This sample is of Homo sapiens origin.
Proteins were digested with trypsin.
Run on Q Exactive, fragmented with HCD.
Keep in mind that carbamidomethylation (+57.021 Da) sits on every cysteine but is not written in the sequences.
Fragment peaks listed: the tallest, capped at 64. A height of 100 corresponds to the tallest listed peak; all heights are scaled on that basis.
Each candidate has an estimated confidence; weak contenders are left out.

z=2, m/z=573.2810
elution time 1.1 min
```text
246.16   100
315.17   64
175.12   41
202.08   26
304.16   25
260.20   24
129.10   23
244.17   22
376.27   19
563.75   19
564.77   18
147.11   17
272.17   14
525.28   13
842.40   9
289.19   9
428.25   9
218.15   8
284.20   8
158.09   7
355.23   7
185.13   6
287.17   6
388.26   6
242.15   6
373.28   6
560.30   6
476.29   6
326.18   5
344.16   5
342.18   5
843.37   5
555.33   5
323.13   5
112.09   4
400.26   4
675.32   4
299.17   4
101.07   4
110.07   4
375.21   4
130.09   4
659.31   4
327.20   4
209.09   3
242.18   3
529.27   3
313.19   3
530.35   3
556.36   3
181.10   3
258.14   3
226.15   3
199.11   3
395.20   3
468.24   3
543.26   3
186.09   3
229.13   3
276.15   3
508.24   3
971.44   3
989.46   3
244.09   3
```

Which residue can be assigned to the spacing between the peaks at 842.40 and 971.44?
Peak-to-peak difference 129.04; matches glutamate (E), residue mass 129.04.

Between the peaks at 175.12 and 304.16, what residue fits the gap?
It works out to 129.04, which fits glutamate (E) (residue mass 129.04).

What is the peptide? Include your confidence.
REQEVAEER
Chance of being right: 99%

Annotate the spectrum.
m/z 101.07: imm(Q)
m/z 112.09: imm(R-NH3)
m/z 158.09: y1-NH3
m/z 175.12: y1
m/z 304.16: y2
m/z 543.26: b4
m/z 564.77: p-NH3^2+
m/z 842.40: b7
m/z 843.37: y7-NH3
m/z 971.44: b8
m/z 989.46: y8